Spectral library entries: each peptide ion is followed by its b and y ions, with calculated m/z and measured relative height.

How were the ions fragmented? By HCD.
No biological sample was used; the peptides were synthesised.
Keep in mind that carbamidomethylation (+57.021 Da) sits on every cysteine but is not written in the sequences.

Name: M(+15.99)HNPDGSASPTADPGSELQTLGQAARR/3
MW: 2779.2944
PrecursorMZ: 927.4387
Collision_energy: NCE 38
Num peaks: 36
175.12 10 y1
285.10 29 b2
331.22 1 y2
386.23 1 y7 2+
399.14 14 b3
402.26 1 y3
436.76 1 y8 2+
473.29 1 y4
500.79 1 y9 2+
557.33 3 y10 2+
601.35 1 y5
621.85 1 y11 2+
658.37 1 y6
665.37 1 y12 2+
668.25 1 b6
693.88 1 y13 2+
742.40 100 y14 2+
771.46 1 y7
799.92 1 y15 2+
835.43 1 y16 2+
872.51 1 y8
885.96 1 y17 2+
913.35 1 b9
934.48 3 y18 2+
978.00 2 y19 2+
1000.56 1 y9
1013.52 1 y20 2+
1057.04 1 y21 2+
1085.55 4 y22 2+
1113.65 1 y10
1143.06 1 y23 2+
1191.59 4 y24 2+
1248.61 1 y25 2+
1297.51 1 b13
1329.72 1 y12
1483.80 8 y14

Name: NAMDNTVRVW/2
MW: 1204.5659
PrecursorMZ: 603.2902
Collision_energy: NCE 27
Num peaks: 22
186.09 54 b2
205.10 22 y1
304.17 12 y2
317.13 28 b3
387.72 1 y6 2+
432.15 7 b4
445.23 1 y7 2+
451.71 10 b8 2+
460.27 26 y3
501.25 2 b9 2+
510.75 9 y8 2+
546.20 1 b5
559.34 23 y4
647.25 3 b6
660.38 20 y5
746.31 1 b7
774.43 39 y6
889.45 100 y7
902.41 14 b8
1001.48 14 b9
1020.49 84 y8
1091.53 4 y9

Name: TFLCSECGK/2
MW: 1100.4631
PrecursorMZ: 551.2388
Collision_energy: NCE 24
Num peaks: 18
147.11 1 y1
204.13 3 y2
249.12 67 b2
362.21 13 b3
364.16 5 y3
370.64 2 y6 2+
427.18 30 y7 2+
493.21 3 y4
500.71 10 y8 2+
522.24 3 b4
580.24 22 y5
609.27 1 b5
738.31 1 b6
740.27 60 y6
853.35 100 y7
898.34 1 b7
955.36 1 b8
1000.42 3 y8

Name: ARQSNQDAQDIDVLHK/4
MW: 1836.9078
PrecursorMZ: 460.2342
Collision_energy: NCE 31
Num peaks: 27
147.11 18 y1
222.12 2 b4 2+
228.15 24 b2
248.67 5 y4 2+
279.14 22 b5 2+
284.17 56 y2
306.18 7 y5 2+
343.17 8 b6 2+
356.20 29 b3
362.72 11 y6 2+
397.26 38 y3
400.69 7 b7 2+
420.23 14 y7 2+
436.20 3 b8 2+
443.24 46 b4
484.26 9 y8 2+
496.32 33 y4
519.78 13 y9 2+
557.28 60 b5
577.30 7 y10 2+
611.35 100 y5
685.34 10 b6
724.44 27 y6
800.36 10 b7
839.46 59 y7
967.52 5 y8
1038.56 2 y9

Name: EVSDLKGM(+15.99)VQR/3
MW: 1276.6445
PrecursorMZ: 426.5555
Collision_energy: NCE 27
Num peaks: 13
175.12 20 y1
229.12 5 b2
303.18 5 y2
316.15 2 b3
367.70 30 y6 2+
424.24 65 y7 2+
481.76 32 y8 2+
525.27 100 y9 2+
574.81 3 y10 2+
606.30 31 y5
734.40 6 y6
847.48 1 y7
876.41 3 b8

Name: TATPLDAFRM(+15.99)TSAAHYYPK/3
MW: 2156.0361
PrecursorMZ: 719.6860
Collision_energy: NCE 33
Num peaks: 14
147.11 31 y1
173.09 100 b2
244.17 90 y2
274.14 23 b3
407.23 36 y3
570.29 13 y4
707.35 28 y5
725.85 5 b14 2+
779.88 16 y13 2+
837.39 35 y14 2+
893.93 32 y15 2+
936.46 6 y8
942.46 86 y16 2+
992.98 17 y17 2+

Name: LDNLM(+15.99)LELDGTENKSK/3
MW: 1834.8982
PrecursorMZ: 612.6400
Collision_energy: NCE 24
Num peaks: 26
147.11 2 y1
229.12 30 b2
234.14 2 y2
343.16 12 b3
382.20 12 y7 2+
439.71 3 y8 2+
456.25 4 b4
476.28 1 y4
560.78 5 y10 2+
603.28 8 b5
605.33 3 y5
617.32 18 y11 2+
690.84 48 y12 2+
706.37 1 y6
716.36 2 b6
747.38 30 y13 2+
763.39 13 y7
804.40 100 y14 2+
845.40 7 b15 2+
845.41 7 b7
861.91 88 y15 2+
878.42 10 y8
991.51 7 y9
1073.52 2 b9
1120.55 3 y10
1233.63 2 y11

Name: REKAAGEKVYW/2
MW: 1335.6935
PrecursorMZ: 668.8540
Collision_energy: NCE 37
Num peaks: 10
205.10 62 y1
368.16 50 y2
435.74 81 b8 2+
485.28 91 b9 2+
485.28 91 b4
566.81 46 b10 2+
613.34 18 b6
742.38 100 b7
870.48 78 b8
969.55 34 b9

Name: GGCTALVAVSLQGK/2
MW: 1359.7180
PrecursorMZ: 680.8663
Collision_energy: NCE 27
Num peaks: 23
115.05 2 b2
147.11 3 y1
204.13 14 y2
275.08 20 b3
332.19 14 y3
376.13 5 b4
445.28 15 y4
447.17 27 b5
532.31 40 y5
560.25 26 b6
623.84 2 y12 2+
631.38 33 y6
659.32 18 b7
702.41 100 y7
730.36 12 b8
801.48 95 y8
829.42 8 b9
914.57 78 y9
916.46 3 b10
985.60 36 y10
1029.54 2 b11
1086.65 26 y11
1157.60 2 b12

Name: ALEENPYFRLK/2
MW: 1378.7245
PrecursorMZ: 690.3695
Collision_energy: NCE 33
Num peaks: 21
147.11 3 y1
185.13 40 b2
260.20 2 y2
314.17 15 b3
412.24 12 y6 2+
416.30 10 y3
443.21 6 b4
469.27 5 y7 2+
533.79 2 y8 2+
557.26 2 b5
563.37 11 y4
598.31 8 y9 2+
654.31 1 b6
654.85 4 y10 2+
726.43 11 y5
823.48 100 y6
937.53 35 y7
1066.57 25 y8
1120.54 2 b9
1195.61 21 y9
1233.63 1 b10

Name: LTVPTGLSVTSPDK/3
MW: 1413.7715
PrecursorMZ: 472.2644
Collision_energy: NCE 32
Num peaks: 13
147.11 52 y1
215.14 78 b2
262.14 11 y2
359.19 100 y3
446.22 45 y4
547.27 77 y5
551.29 93 y11 2+
600.83 7 y12 2+
733.37 42 y7
846.46 12 y8
903.48 64 y9
1004.53 60 y10
1101.58 13 y11

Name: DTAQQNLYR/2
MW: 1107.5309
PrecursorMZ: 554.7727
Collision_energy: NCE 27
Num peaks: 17
175.12 29 y1
217.08 54 b2
288.12 12 b3
338.18 55 y2
347.19 2 y5 2+
411.22 23 y6 2+
416.18 17 b4
446.74 44 y7 2+
451.27 23 y3
497.26 8 y8 2+
544.24 11 b5
565.31 63 y4
658.28 4 b6
693.37 100 y5
771.36 7 b7
821.43 60 y6
892.46 49 y7

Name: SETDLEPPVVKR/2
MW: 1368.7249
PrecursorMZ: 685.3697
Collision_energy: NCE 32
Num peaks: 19
175.12 5 y1
217.08 23 b2
303.21 2 y2
318.13 3 b3
348.23 10 y6 2+
402.28 2 y3
433.16 11 b4
469.30 1 y8 2+
501.35 1 y4
526.81 1 y9 2+
546.24 4 b5
577.33 2 y10 2+
598.40 7 y5
675.28 2 b6
695.46 100 y6
824.50 22 y7
937.58 10 y8
1052.61 8 y9
1153.66 7 y10

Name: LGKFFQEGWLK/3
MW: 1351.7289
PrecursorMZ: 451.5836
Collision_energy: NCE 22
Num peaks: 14
147.11 7 y1
171.11 4 b2
260.20 4 y2
316.67 2 y5 2+
361.21 7 b6 2+
425.73 5 b7 2+
454.24 2 y7 2+
503.30 12 y4
593.34 4 b5
620.33 100 y10 2+
632.34 21 y5
721.40 4 b6
760.40 3 y6
1054.54 4 y8